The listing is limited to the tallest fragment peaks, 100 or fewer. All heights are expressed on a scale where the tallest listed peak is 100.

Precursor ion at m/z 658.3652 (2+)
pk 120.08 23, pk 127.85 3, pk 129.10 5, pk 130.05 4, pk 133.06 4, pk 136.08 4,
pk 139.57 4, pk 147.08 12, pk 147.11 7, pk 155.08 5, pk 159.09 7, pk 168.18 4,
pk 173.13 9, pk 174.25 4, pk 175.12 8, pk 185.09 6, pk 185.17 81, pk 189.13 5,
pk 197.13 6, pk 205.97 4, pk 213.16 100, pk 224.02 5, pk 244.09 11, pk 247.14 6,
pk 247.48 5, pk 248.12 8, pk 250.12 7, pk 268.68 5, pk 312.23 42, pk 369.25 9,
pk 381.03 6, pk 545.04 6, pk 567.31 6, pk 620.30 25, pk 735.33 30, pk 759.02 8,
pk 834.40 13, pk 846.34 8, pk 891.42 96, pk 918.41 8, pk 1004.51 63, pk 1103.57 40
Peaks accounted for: y1+ at 175.12, a2+ at 185.17, b2+ at 213.16, b3+ at 312.23, int VVLG at 369.25, y6+ at 620.30, y7+ at 735.33, y8+ at 834.40, y9+ at 891.42, y10+ at 1004.51, y11+ at 1103.57
Suggested sequence: LVVLGVDTESAGR - 0.99
Modifications: none
Cleavages seen: 7 of 12
Protein: Tubulin-like protein (THSYN_17195, A0A2K8UAS7)
Residues: 849-861
Organism: Candidatus Thiodictyon
Precursor neutral mass: 1314.716 Da
Order not shown by the fragments: L1-V2, T8-G12

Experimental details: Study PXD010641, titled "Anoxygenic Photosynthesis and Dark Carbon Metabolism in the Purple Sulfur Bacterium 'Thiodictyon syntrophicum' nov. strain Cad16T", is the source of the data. Species of origin: Candidatus Thiodictyon syntrophicum str. Cad16. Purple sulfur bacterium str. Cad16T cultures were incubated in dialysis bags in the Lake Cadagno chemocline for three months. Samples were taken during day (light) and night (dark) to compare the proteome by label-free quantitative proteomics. Recorded for this sample: strain: Cad16T; genome: GCA_002813775.1; material: cells from in situ dialysis bag culture; medium: autotrophic Pfennig's medium II; setting: Lake Cadagno chemocline, in situ. Protease: trypsin. Instrument = Q Exactive; fragmentation = HCD.